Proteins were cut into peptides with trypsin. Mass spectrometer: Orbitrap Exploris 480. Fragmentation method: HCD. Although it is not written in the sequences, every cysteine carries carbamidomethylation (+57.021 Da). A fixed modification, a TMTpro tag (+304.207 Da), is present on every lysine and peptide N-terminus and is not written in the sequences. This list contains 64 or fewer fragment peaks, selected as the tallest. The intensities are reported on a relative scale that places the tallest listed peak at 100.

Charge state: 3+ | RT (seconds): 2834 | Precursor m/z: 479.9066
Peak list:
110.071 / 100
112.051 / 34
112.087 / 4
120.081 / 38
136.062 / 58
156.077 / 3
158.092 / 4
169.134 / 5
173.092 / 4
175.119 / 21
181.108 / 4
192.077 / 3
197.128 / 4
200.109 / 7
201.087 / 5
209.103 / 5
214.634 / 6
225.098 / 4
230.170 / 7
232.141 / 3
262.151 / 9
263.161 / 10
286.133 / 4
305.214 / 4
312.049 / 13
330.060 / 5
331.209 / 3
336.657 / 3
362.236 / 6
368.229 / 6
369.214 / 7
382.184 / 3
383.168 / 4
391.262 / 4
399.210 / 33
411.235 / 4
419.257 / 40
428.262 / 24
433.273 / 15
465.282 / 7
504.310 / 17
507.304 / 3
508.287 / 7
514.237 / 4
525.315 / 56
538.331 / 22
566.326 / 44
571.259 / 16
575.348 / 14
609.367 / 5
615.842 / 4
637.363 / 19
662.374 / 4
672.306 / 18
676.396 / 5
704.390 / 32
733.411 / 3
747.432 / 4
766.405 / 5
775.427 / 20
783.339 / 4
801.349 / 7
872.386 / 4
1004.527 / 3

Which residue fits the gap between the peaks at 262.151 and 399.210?
The separation is 137.059, consistent with histidine (H) at residue mass 137.059.

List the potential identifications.
GGFAETGDHSR
Probability correct: 0.99

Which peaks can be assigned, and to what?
{"110.071": "H immonium", "112.087": "R-NH3 immonium", "120.081": "F immonium", "158.092": "y(1)-NH3", "173.092": "int(AE-CO)", "175.119": "y(1)", "200.109": "y(3)²⁺", "201.087": "int(AE)", "225.098": "int(HS)", "262.151": "y(2)", "286.133": "y(5)²⁺", "305.214": "intact tag", "336.657": "y(6)²⁺", "362.236": "b(1)", "382.184": "y(3)-NH3", "391.262": "a(2)", "399.210": "y(3)", "419.257": "b(2)", "514.237": "y(4)", "538.331": "a(3)", "566.326": "b(3)", "571.259": "y(5)", "609.367": "a(4)", "637.363": "b(4)", "672.306": "y(6)", "766.405": "b(5)", "783.339": "y(7)-H2O", "801.349": "y(7)", "872.386": "y(8)"}
Likely co-fragmented peptide: QAAEAHPPVGR [z=3] - y(2) 232.141, y(3) 331.209, y(4) 428.262, b(2) 504.310, y(5) 525.315, b(3) 575.348, y(6) 662.374, b(4) 704.390, y(7) 733.411, b(5) 775.427, y(10) 1004.527